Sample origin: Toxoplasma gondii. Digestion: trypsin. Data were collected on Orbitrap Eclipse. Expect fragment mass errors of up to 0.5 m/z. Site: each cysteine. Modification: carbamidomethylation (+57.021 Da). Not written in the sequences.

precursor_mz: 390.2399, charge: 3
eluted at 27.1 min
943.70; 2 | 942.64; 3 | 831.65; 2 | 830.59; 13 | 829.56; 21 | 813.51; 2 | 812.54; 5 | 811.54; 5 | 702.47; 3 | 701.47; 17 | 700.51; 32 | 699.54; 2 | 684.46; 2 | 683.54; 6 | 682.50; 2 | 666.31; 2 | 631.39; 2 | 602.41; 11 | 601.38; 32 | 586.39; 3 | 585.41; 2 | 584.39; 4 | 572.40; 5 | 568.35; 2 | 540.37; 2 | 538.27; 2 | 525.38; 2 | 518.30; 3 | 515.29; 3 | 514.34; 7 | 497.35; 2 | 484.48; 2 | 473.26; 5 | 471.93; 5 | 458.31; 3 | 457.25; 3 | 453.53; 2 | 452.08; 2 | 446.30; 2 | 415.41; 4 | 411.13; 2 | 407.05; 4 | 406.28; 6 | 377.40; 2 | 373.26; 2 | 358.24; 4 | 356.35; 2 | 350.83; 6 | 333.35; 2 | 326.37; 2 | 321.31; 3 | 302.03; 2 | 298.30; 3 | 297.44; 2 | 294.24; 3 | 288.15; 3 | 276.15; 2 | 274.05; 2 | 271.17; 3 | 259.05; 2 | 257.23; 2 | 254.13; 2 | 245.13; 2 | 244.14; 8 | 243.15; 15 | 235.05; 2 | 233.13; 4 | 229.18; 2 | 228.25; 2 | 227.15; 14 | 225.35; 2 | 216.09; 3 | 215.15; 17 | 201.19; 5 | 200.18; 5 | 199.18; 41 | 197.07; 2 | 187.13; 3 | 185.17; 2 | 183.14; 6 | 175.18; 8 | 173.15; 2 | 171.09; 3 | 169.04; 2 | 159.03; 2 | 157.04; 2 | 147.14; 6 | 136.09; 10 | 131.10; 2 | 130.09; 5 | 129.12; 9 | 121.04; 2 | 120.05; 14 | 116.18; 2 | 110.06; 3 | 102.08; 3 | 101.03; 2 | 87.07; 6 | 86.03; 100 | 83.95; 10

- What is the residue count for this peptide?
  10 residues in total.

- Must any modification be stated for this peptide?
  No reportable modification.

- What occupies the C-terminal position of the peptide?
  Lysine [K].

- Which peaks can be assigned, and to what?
  y1 at 147.14 | y2 at 244.14 | y4 at 514.34 | y5 at 601.38 | y6 at 700.51 | y6^2 at 350.83 | y7 at 829.56 | y7^2 at 415.41 | y8 at 942.64 | y8^2 at 471.93 | b2 at 227.15 | b5 at 568.35 | y1-H2O at 129.12 | y4-NH3 at 497.35 | a2 at 199.18 | immonium L/I at 86.03 | y5 iso1 at 602.41 | y6 iso1 at 701.47 | y7 iso1 at 830.59 | y8 iso1 at 943.70

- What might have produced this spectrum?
  ILLEVSNRPK
Est. probability: 0.99
Also possible: -

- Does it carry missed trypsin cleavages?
  There are none.

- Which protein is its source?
  NUP210 Ig-like domain-containing protein (TGME49_297745, S8GJZ6), residues 1307 to 1316.

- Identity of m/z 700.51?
  At m/z 700.51 the ion is y6, which denotes the last 6 residues (VSNRPK), charge 1+.

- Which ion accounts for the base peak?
  Ion immonium L/I is the peak at m/z 86.03: the immonium ion of leucine or isoleucine.